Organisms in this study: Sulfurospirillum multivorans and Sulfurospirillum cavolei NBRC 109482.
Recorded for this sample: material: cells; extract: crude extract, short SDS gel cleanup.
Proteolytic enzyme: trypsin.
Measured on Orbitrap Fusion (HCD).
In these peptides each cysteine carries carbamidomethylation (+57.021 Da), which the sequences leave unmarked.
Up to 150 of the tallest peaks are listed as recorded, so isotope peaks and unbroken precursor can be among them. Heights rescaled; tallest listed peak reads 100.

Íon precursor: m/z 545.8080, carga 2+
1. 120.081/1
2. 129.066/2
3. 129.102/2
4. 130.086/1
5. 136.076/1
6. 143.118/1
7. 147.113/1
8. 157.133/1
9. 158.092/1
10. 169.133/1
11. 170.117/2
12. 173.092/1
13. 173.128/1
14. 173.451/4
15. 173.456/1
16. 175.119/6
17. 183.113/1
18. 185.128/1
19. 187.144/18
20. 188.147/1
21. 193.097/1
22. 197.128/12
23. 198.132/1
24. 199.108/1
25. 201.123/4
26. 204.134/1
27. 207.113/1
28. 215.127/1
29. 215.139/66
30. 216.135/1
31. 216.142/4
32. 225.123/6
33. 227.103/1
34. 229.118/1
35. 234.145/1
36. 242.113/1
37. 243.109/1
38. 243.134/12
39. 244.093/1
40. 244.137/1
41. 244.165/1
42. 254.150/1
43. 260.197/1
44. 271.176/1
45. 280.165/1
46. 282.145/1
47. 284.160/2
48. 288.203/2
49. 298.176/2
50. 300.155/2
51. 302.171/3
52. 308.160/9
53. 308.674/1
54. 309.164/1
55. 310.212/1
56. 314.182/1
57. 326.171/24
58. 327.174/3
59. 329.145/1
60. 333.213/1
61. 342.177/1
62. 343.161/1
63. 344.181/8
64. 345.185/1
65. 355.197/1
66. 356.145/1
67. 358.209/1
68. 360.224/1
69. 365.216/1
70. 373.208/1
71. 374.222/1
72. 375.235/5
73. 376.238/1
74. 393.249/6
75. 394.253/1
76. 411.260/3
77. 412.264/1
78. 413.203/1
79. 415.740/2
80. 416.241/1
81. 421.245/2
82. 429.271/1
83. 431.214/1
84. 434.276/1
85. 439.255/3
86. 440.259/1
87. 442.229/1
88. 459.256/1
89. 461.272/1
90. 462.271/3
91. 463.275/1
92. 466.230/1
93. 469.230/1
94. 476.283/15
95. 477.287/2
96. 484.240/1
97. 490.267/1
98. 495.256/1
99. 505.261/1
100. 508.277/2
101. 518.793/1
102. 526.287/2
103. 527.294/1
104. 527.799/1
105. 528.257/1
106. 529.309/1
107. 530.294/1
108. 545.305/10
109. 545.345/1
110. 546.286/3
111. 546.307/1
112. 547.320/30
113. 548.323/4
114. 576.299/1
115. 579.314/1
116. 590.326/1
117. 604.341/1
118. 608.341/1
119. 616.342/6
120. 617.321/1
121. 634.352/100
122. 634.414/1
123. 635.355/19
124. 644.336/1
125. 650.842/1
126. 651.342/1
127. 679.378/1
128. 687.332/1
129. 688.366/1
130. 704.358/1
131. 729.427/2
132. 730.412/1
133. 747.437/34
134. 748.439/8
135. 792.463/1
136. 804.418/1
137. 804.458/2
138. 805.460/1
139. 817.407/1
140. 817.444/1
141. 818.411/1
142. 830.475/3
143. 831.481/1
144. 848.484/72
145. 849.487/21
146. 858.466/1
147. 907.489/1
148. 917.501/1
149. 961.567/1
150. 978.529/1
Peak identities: 175.119 = y1, 288.203 = y2, 375.235 = y3, 476.283 = y4, 634.352 = y6, 747.437 = y7, 374.222 = y7 2+, 848.484 = y8, 961.567 = y9, 243.134 = b2, 344.181 = b3, 158.092 = y1-NH3, 271.176 = y2-NH3, 358.209 = y3-NH3, 459.256 = y4-NH3, 529.309 = y5-H2O, 530.294 = y5-NH3, 616.342 = y6-H2O, 617.321 = y6-NH3, 308.674 = y6-H2O 2+, 729.427 = y7-H2O, 730.412 = y7-NH3, 365.216 = y7-H2O 2+, 830.475 = y8-H2O, 415.740 = y8-H2O 2+, 225.123 = b2-H2O, 326.171 = b3-H2O, 439.255 = b4-H2O, 526.287 = b5-H2O, 215.139 = a2, 173.092 = int(AT), 173.128 = int(LS-CO), 183.113 = int(LS-H2O), 201.123 = int(LS), 284.160 = int(TLS-H2O), 302.171 = int(TLS), 373.208 = int(TLSA), 216.142 = a2 iso1, 244.137 = b2 iso1, 327.174 = b3-H2O iso1, 345.185 = b3 iso1, 376.238 = y3 iso1, 416.241 = y8-H2O 2+ iso1, 440.259 = b4-H2O iso1, 477.287 = y4 iso1, 527.294 = b5-H2O iso1, 635.355 = y6 iso1, 748.439 = y7 iso1, 831.481 = y8-H2O iso1, 849.487 = y8 iso1
Peptide: EITLSATSLR
Match confidence: 0.99
Elemental formula: C46H83N13O17 | Calculated mass: 1089.6030 Da | Explained intensity: 72% | Bond coverage: 8 of 9 | Species: Sulfurospirillum multivorans | Neutral mass: 1089.601 Da | Order not shown by the fragments: S5-A6
Likely interfering peptide: KGYIPEELQDQVSK (3+, m/z 545.29): 147.113 = y1, 234.145 = y2, 333.213 = y3, 461.272 = y4, 462.271 = b4, 576.299 = y5, 688.366 = b6, 704.358 = y6, 817.407 = b7, 817.444 = y7